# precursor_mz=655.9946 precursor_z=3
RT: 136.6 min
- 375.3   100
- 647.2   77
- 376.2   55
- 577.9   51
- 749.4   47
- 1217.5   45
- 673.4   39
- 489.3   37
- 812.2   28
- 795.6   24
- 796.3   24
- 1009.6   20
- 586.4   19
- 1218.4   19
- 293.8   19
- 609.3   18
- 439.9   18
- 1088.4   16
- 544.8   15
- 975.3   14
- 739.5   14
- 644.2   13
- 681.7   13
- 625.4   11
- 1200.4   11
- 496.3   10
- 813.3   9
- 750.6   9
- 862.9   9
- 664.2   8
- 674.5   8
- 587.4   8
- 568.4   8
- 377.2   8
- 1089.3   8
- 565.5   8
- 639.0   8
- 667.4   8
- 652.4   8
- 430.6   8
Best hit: YEEENFYLEPYLK[TMT6plex] (prob. 99%)
PTMs: a TMT 6/10/11-plex tag on K13
Measured neutral mass: 1964.962 Da
Residues the ladder does not order: Y1-F6
Fragment matches: y1+ (376.2), y2+ (489.3), y3+ (652.4), y4+ (749.4), y4++ (375.3), y5++ (439.9), y6++ (496.3), y7++ (577.9), b6+ (812.2), b7+ (975.3), b8+ (1088.4), b8++ (544.8), b9+ (1217.5), b9++ (609.3), b11++ (739.5), b5-H2O+ (647.2), b9-NH3+ (1200.4), y1+ iso1 (377.2), y4+ iso1 (750.6), b6+ iso1 (813.3), b8+ iso1 (1089.3), b9+ iso1 (1218.4)

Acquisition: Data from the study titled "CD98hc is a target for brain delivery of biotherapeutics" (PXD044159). The sample is from Homo sapiens. The protease used was trypsin. Mass spectrometer: Orbitrap Fusion. Fragmentation method: CID. Fragment tolerance: 0.5 m/z.